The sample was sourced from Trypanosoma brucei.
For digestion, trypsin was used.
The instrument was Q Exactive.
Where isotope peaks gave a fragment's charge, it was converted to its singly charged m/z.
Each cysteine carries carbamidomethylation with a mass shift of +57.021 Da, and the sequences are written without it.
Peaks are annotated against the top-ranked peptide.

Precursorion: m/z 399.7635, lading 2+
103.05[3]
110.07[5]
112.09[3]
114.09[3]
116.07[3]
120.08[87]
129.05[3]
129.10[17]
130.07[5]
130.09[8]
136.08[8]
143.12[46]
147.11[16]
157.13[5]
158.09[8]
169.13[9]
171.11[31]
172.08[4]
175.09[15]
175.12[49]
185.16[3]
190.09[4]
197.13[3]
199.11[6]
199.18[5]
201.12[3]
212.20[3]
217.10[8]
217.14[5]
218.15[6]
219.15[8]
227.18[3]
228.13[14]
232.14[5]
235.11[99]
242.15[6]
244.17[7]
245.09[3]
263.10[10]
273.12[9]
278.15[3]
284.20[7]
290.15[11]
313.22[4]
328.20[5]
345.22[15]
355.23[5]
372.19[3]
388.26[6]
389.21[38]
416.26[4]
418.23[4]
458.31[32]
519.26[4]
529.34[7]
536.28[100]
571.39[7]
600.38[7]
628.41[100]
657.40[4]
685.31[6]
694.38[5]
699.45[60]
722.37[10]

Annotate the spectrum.
628.41 y6, 699.45 y7, 175.12 y1, 143.12 a2, 458.31 y4, 171.11 b2, 345.22 y3, 228.13 b3, 158.09 y1-NH3, 284.20 internal GLL, 571.39 y5, 242.15 internal AGL, 328.20 y3-NH3, 232.14 y2, 112.09 R-NH3 immonium

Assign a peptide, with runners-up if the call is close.
VAGLLLGR
Probability correct: 99%